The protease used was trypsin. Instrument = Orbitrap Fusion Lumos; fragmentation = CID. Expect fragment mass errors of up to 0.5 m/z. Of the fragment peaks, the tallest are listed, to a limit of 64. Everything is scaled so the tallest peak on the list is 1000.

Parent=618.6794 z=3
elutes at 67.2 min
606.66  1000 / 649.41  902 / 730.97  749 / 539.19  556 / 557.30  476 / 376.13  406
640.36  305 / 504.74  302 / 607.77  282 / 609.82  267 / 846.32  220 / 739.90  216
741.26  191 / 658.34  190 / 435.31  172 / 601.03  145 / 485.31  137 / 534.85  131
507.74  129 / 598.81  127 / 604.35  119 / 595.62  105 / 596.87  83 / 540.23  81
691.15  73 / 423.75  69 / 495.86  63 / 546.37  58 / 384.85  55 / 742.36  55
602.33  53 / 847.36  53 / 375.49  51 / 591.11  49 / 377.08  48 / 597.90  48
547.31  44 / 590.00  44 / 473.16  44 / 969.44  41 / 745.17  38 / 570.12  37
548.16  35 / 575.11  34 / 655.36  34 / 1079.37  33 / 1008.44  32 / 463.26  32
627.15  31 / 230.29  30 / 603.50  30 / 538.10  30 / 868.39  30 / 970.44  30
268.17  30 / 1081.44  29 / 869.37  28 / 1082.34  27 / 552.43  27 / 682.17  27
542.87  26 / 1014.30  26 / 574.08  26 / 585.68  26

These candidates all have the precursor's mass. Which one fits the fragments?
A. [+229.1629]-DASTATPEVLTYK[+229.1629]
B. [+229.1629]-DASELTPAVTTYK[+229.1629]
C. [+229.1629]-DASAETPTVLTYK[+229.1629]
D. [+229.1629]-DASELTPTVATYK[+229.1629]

B, [+229.1629]-DASELTPAVTTYK[+229.1629].

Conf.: almost certain
Explained peaks:
m/z 649.41: b11-H2O++
m/z 730.97: b12-H2O++
m/z 539.19: y2+
m/z 557.30: b9++
m/z 376.13: y1+
m/z 640.36: y3+
m/z 504.74: y7++
m/z 846.32: b6+
m/z 739.90: b12++
m/z 741.26: y4+
m/z 658.34: b11++
m/z 507.74: b8++
m/z 598.81: b10-H2O++
m/z 540.23: y2+ M+1
m/z 423.75: b6++
m/z 742.36: y4+ M+1
m/z 847.36: b6+ M+1
m/z 377.08: y1+ M+1
m/z 1008.44: y7+